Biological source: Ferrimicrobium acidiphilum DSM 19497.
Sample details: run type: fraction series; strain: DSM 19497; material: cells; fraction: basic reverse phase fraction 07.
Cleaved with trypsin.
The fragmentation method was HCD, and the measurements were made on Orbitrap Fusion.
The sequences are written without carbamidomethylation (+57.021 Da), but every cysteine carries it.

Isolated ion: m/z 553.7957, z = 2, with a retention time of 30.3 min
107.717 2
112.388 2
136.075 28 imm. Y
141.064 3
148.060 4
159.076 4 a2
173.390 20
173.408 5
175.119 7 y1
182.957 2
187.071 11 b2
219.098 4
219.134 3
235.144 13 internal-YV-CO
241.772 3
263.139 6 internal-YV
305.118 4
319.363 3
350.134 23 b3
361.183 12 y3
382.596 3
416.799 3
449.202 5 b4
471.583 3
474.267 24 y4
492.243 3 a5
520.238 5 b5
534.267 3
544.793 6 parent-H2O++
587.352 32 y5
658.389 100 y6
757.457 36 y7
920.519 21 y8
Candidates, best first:
- GEYVALIADR - near certain, 99%
PTMs: none
Elemental formula: C49H79N13O16
Calculated monoisotopic mass: 1105.5768 Da
Bond coverage: 7 of 9
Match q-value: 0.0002
From protein: DNA primase (dnaG1, A0A0D8FRR7)
Neutral mass: 1105.577 Da